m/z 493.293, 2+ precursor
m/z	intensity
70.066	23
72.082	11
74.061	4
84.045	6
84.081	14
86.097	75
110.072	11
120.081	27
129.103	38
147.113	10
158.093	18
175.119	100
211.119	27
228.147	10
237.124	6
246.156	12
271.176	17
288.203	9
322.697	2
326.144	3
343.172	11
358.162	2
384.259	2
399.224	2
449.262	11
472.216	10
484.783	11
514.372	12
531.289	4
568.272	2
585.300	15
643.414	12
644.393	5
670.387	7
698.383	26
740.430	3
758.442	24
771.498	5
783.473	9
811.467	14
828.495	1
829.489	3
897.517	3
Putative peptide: ARDELILR (firm)
Molecular formula: C42H76N14O13
From protein: Pre-mRNA-splicing regulator WTAP (Wtap, Q9ER69)
Position in protein: 22-29
Observed mass: 984.571 Da
Cleavage: one end was not made by the enzyme
Peak identities: 84.045: immonium E-H2O, 86.097: immonium L/I, 158.093: y(1)-NH3, 175.119: y(1), 211.119: b(2)-NH3, 228.147: b(2), 271.176: y(2)-NH3, 288.203: y(2), 326.144: b(3)-NH3, 343.172: b(3), 358.162: int DEL, 384.259: y(3)-NH3, 449.262: y(7)-NH3++, 472.216: b(4), 484.783: precursor-NH3++, 514.372: y(4), 568.272: b(5)-NH3, 585.300: b(5), 643.414: y(5), 670.387: a(6), 698.383: b(6), 740.430: y(6)-H2O, 758.442: y(6), 783.473: a(7), 811.467: b(7), 897.517: y(7)-NH3

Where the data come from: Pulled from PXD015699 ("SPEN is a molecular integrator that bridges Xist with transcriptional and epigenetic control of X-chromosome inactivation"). Derived from Mus musculus. Sample conditions: material: nuclear extract; extract: GFP-trap immunoprecipitate. Digestion of the proteins employed trypsin. Acquisition details: instrument Q Exactive HF-X, fragmentation HCD.